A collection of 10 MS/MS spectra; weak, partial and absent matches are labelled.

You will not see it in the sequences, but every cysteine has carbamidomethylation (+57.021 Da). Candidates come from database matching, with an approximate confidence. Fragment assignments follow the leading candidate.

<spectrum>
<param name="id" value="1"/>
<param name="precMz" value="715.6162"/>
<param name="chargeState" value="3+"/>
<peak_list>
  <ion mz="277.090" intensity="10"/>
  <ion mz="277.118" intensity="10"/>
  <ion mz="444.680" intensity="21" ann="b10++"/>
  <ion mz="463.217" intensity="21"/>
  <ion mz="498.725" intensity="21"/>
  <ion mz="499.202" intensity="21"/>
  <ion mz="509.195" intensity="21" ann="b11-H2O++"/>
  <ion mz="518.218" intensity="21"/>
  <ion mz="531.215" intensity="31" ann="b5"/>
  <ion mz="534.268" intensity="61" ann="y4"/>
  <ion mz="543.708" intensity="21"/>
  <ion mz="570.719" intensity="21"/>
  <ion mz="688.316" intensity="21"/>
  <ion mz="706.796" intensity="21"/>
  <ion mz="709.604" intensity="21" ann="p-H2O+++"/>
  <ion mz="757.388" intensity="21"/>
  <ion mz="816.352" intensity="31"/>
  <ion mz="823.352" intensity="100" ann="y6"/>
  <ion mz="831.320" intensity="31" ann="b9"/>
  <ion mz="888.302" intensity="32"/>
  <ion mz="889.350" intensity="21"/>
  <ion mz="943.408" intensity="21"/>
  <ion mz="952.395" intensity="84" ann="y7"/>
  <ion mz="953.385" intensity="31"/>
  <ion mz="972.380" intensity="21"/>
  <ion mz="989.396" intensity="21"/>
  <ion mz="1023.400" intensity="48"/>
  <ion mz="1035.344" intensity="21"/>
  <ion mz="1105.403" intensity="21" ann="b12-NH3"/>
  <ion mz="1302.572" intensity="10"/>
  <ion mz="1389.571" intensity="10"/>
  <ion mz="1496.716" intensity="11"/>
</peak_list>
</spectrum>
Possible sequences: {"GSDRDGGADGM(ox)SAECECNIK": "90%"}
Explained intensity: 44%
Protein match: Desmoglein-1 (DSG1, Q02413)
Location: 239-258
Neutral mass: 2143.827 Da

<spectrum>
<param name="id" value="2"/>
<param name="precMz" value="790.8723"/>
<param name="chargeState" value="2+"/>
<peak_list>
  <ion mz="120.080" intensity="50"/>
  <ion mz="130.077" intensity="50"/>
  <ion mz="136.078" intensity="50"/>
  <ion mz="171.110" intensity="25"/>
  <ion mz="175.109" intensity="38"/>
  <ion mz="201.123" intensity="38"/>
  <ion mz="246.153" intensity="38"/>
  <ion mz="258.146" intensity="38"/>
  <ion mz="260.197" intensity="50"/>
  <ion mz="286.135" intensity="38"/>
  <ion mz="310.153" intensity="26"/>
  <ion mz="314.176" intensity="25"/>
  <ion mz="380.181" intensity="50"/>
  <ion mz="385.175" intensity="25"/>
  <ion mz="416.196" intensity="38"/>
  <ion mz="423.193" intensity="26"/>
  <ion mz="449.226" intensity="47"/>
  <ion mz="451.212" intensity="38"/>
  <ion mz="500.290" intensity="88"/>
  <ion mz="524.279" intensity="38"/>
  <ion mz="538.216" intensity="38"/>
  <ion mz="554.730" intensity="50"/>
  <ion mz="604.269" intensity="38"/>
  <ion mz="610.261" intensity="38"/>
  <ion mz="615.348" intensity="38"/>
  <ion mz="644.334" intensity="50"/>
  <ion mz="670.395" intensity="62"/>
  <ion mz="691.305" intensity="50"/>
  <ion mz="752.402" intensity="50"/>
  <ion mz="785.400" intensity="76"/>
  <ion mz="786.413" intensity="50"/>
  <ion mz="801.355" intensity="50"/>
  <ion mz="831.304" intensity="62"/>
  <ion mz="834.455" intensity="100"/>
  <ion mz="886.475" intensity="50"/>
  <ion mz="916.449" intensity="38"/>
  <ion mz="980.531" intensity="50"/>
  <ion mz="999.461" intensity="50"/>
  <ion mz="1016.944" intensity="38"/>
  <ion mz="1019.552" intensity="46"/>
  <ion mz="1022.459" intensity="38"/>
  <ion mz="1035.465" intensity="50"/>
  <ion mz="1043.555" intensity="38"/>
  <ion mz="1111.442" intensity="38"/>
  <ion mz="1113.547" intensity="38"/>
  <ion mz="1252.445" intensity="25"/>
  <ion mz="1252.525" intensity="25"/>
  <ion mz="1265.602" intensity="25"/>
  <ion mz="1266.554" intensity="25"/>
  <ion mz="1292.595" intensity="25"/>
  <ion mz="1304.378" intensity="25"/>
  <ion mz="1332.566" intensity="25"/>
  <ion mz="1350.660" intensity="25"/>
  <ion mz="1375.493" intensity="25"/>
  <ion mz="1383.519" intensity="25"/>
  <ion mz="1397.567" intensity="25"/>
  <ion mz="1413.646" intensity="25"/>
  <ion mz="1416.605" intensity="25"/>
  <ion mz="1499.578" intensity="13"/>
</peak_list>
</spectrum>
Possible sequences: none found
Neutral mass: 1579.730 Da

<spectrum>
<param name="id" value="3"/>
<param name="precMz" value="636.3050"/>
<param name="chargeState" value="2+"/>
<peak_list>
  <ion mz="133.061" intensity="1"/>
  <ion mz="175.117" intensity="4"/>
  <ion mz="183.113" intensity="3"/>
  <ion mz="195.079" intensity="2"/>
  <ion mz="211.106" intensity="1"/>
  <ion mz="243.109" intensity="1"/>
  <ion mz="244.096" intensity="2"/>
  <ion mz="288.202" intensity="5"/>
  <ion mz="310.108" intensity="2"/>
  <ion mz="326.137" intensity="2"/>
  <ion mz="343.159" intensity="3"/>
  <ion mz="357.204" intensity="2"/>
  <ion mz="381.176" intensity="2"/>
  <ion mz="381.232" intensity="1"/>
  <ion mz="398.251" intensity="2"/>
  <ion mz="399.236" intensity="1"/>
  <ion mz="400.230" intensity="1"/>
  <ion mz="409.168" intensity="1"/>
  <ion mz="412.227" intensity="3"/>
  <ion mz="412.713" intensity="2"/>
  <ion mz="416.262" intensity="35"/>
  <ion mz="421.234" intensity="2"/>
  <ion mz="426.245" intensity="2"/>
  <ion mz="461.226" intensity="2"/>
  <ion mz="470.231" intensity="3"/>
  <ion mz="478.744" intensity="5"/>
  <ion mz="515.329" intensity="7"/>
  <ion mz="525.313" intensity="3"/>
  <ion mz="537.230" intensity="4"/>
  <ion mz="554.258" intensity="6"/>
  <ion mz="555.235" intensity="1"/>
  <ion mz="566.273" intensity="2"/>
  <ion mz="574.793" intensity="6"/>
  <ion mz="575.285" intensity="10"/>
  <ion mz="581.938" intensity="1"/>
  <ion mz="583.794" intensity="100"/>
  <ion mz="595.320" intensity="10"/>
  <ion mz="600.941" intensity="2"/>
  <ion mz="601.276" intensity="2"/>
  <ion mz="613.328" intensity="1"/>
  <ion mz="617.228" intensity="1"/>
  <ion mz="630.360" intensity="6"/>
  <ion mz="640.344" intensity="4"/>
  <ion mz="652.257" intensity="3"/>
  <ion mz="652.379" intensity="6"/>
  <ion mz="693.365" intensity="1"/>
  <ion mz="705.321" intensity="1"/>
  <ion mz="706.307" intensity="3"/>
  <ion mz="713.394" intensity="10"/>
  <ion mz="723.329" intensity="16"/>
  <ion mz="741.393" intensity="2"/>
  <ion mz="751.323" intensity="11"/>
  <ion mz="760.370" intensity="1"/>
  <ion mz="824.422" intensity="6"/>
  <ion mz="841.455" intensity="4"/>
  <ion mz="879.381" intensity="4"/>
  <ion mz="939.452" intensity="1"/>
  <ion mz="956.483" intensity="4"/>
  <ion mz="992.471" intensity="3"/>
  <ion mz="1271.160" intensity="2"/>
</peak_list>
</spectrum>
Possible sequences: unknown
Neutral mass: 1270.595 Da

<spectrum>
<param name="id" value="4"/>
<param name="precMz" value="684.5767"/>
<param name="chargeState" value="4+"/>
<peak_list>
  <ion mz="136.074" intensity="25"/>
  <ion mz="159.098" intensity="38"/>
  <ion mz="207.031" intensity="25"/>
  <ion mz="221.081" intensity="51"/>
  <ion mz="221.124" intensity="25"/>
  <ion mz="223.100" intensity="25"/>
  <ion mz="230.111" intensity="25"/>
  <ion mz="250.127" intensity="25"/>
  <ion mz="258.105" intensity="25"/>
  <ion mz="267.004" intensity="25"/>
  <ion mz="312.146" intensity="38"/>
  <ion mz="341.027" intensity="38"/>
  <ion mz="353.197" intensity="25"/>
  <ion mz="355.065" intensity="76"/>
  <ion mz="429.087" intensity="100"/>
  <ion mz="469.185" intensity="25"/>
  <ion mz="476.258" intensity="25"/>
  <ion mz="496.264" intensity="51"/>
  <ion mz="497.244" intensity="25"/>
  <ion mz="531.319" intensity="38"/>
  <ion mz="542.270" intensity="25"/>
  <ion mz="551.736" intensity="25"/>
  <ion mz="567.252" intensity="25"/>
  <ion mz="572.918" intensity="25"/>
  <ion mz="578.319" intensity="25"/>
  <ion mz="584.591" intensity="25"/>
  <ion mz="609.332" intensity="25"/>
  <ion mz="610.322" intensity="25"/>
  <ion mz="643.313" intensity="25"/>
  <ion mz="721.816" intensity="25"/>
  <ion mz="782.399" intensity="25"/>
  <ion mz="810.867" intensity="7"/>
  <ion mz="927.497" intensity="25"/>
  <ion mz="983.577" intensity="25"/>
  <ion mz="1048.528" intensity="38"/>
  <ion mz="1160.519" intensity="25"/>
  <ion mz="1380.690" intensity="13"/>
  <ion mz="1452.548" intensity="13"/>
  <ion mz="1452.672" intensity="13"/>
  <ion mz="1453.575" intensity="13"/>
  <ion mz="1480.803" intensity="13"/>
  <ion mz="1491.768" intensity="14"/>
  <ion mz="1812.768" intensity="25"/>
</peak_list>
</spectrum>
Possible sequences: unknown
Neutral mass: 2734.278 Da

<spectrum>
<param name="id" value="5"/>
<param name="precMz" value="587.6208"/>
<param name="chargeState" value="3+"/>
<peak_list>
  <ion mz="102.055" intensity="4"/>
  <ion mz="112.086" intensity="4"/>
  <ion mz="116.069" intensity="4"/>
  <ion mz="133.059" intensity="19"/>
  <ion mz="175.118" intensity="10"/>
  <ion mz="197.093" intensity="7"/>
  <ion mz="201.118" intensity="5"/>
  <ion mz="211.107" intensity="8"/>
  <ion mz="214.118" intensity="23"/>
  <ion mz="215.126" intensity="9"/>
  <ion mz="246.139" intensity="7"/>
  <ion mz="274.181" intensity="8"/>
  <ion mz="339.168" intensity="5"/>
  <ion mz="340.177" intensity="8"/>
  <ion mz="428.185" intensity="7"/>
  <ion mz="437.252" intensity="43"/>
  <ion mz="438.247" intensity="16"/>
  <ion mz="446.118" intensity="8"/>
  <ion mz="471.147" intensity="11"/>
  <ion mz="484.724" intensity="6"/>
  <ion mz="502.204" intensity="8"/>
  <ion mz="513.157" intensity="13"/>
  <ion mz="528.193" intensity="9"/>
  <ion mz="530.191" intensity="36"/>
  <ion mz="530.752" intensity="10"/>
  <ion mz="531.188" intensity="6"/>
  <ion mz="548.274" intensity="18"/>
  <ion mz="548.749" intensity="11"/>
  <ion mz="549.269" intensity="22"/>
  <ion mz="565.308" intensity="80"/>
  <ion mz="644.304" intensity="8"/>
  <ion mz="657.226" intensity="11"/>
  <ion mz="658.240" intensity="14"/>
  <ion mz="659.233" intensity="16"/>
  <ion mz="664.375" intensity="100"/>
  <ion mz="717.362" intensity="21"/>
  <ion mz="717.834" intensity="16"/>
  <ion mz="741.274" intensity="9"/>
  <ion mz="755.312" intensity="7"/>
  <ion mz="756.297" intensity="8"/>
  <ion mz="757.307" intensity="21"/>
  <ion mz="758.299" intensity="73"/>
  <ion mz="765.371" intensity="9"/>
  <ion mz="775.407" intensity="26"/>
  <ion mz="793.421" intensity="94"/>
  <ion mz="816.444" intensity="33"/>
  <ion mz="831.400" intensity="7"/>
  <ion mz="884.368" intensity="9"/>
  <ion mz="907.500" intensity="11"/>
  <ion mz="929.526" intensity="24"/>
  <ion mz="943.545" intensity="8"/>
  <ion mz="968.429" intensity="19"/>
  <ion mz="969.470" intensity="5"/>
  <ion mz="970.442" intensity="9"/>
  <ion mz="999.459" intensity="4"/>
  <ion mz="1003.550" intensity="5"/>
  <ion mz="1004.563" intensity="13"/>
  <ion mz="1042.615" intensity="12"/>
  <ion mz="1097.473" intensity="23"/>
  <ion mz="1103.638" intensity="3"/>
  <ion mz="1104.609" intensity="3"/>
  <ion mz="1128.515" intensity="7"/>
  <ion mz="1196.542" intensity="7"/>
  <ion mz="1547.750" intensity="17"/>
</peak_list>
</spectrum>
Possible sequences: no peptide assigned
Neutral mass: 1759.841 Da

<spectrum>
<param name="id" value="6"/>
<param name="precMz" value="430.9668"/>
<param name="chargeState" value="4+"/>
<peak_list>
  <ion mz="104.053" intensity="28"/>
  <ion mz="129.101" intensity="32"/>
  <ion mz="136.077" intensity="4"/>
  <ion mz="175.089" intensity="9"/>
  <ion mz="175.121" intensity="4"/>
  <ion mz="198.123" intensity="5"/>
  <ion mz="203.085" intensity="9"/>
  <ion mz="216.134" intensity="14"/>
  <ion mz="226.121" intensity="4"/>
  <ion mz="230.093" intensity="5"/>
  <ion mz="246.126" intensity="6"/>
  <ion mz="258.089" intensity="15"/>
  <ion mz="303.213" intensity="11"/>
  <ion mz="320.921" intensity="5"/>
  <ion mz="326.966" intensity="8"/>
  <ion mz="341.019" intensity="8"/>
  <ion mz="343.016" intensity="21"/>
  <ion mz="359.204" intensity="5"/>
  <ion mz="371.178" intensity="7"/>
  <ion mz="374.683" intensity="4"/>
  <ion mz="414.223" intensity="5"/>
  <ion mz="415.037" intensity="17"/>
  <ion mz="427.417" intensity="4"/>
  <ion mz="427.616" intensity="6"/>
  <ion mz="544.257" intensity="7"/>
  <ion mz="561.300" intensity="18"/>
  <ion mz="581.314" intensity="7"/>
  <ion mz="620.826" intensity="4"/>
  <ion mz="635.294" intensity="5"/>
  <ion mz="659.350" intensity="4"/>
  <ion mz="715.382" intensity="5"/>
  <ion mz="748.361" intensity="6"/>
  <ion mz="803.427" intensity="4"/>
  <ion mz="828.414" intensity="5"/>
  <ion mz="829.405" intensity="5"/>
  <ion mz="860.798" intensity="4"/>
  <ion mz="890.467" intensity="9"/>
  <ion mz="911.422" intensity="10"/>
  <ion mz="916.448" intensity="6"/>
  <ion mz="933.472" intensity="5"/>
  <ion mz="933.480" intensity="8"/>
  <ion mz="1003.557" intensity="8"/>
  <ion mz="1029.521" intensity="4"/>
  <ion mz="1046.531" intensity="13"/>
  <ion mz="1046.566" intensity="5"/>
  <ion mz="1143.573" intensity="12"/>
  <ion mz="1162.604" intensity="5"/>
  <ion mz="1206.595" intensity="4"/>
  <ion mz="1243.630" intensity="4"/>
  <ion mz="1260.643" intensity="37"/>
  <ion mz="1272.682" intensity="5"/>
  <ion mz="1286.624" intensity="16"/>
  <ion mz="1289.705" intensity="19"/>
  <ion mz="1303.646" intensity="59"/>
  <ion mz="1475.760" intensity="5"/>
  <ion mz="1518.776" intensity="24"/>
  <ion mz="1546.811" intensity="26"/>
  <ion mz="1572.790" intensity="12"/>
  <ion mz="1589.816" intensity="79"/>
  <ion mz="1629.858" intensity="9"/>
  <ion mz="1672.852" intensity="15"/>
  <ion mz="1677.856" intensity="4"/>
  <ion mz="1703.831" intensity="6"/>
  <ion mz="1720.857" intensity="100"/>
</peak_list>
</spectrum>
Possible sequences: unidentified
Neutral mass: 1719.838 Da

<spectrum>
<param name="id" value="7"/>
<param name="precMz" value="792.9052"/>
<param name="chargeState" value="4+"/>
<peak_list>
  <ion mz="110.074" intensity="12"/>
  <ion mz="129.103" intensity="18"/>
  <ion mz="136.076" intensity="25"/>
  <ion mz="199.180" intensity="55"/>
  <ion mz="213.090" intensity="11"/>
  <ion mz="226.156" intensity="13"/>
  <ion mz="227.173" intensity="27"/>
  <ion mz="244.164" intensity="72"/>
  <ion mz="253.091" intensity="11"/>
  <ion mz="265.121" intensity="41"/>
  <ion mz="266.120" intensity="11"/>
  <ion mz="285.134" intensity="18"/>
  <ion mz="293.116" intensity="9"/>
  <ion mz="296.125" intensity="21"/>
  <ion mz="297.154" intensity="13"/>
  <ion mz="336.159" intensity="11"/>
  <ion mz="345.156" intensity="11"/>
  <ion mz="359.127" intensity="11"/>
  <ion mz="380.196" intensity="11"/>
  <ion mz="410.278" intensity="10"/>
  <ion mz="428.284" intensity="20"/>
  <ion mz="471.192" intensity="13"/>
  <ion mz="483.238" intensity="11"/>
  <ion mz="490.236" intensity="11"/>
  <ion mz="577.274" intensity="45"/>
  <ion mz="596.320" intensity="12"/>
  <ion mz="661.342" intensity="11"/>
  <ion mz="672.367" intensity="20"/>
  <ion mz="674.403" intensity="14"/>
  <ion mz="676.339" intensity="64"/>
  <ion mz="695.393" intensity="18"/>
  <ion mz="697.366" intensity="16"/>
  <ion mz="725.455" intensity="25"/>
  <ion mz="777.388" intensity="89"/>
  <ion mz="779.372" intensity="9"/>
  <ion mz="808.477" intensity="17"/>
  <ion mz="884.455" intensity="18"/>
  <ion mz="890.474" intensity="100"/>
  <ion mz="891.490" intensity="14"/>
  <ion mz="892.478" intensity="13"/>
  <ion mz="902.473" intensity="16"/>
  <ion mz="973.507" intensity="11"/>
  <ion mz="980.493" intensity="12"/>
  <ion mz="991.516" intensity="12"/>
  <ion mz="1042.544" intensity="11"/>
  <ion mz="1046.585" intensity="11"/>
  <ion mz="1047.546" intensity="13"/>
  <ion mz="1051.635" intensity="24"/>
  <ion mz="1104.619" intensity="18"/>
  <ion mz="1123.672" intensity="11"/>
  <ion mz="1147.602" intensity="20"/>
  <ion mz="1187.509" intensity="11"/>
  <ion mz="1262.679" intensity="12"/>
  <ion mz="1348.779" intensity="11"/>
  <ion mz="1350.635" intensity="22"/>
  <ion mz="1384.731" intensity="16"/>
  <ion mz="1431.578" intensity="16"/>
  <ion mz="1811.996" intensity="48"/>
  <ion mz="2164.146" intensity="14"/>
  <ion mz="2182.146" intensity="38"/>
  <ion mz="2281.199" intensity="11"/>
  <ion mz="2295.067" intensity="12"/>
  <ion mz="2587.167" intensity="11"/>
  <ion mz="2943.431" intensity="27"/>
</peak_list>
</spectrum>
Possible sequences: unknown
Neutral mass: 3167.592 Da

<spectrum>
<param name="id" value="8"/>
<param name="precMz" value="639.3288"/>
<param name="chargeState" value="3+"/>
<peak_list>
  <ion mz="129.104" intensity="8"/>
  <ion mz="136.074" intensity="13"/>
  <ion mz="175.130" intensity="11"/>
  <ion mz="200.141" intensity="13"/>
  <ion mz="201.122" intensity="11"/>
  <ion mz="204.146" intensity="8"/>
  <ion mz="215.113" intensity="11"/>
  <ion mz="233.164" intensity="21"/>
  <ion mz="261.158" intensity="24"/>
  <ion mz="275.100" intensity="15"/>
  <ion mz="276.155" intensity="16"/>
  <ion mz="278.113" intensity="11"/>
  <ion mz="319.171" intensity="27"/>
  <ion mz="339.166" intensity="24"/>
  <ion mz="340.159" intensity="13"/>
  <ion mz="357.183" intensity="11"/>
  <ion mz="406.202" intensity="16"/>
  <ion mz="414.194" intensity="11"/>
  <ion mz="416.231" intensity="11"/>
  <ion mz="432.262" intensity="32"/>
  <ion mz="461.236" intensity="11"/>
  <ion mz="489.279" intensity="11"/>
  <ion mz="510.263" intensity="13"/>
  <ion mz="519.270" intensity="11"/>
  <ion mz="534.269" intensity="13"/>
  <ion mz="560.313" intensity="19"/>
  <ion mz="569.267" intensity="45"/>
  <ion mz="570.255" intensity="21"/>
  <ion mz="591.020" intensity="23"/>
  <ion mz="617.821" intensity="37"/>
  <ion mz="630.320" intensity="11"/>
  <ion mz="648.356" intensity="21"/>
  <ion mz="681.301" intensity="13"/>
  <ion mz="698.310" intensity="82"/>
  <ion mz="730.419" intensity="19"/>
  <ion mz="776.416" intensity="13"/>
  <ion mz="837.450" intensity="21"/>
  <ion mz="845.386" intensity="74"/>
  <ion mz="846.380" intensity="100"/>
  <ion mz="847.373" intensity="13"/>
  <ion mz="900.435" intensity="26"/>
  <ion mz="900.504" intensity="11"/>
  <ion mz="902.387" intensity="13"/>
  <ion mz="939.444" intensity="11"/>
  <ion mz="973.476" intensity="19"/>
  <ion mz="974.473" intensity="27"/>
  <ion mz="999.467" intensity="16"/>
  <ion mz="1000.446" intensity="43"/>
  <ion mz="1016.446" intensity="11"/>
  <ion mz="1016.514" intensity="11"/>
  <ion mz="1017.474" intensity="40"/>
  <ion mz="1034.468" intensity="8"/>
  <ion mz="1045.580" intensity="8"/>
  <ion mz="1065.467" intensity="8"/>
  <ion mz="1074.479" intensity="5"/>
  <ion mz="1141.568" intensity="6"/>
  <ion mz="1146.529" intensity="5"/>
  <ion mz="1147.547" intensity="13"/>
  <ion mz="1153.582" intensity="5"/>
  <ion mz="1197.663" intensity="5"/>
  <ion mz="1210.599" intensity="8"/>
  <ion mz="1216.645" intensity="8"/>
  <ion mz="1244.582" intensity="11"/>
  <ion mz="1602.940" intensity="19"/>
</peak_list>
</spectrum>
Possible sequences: not identified
Neutral mass: 1914.965 Da

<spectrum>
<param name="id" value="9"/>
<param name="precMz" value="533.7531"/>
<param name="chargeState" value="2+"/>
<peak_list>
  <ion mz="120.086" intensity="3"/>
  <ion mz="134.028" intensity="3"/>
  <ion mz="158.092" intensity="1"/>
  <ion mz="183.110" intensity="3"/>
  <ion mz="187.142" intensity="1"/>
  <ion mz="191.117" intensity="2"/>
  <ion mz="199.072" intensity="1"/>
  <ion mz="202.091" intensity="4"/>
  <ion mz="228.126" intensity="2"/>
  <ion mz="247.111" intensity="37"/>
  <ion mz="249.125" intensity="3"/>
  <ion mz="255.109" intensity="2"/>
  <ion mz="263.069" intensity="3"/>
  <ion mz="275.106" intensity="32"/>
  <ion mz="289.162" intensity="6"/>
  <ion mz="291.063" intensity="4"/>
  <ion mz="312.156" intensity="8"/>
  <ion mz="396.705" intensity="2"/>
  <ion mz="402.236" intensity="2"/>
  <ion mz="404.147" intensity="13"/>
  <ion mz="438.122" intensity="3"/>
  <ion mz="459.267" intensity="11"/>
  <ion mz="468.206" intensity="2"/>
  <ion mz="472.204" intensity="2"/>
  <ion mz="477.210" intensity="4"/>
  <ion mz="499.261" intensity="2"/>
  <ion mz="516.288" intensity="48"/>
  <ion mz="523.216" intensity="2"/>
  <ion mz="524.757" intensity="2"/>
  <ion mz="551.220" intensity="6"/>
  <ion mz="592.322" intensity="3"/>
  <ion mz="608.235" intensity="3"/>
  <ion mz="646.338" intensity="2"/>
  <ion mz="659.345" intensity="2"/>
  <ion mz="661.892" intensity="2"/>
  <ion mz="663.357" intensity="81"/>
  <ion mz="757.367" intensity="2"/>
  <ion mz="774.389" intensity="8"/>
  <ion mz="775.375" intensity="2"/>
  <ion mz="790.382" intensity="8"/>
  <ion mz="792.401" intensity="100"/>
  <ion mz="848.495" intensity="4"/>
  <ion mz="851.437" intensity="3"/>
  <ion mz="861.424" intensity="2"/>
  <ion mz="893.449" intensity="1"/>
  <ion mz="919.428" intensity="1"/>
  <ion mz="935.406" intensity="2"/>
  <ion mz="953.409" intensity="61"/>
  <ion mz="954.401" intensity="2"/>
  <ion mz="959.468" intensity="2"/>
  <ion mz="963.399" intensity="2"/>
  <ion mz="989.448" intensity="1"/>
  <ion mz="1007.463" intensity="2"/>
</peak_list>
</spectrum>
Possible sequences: unknown
Neutral mass: 1065.492 Da

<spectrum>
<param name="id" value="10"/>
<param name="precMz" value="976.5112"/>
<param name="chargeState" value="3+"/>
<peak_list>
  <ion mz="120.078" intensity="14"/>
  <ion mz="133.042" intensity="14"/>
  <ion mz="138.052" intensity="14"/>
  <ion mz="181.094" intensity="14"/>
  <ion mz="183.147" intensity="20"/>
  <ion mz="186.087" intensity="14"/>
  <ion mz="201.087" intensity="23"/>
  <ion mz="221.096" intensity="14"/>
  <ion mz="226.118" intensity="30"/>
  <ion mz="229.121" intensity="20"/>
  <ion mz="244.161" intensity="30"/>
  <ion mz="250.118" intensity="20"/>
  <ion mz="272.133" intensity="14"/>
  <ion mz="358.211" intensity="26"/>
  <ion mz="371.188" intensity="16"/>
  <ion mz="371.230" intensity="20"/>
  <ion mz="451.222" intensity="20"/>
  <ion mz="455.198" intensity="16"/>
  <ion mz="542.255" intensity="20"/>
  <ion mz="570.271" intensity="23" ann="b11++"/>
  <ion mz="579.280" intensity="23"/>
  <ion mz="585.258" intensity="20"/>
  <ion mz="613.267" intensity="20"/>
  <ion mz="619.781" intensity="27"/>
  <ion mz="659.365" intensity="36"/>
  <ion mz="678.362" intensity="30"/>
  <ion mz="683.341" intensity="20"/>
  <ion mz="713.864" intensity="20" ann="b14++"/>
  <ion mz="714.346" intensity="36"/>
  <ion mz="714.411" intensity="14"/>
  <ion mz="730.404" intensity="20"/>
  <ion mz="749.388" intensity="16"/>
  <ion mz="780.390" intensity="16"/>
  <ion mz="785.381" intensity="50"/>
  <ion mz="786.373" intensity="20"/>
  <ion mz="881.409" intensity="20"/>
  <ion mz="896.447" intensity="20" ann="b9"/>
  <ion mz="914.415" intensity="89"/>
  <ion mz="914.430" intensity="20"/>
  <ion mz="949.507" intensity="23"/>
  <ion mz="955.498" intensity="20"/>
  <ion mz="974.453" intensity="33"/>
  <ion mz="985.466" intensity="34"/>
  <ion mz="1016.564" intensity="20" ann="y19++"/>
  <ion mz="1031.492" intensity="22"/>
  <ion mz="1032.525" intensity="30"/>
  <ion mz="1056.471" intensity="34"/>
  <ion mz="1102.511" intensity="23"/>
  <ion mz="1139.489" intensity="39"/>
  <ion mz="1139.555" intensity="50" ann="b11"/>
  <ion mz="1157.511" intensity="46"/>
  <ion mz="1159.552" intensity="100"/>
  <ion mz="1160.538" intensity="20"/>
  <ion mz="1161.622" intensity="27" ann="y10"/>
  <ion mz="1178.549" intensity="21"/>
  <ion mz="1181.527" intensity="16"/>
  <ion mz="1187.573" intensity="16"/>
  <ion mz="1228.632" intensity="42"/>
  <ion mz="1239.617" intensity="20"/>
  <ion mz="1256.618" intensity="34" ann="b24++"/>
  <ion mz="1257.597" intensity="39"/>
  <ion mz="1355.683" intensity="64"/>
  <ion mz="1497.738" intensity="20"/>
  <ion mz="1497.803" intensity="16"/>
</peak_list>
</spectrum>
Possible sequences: {"MAHLAMAVAWGTVSGIAVDTHVHRIAGR": "40%"}
Neutral mass: 2926.512 Da

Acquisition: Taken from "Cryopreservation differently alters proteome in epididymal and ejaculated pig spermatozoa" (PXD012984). The material is from Sus scrofa domesticus. Recorded for this sample: material: spermatozoa. Digest: trypsin. The experiment used TripleTOF 5600 as its mass spectrometer.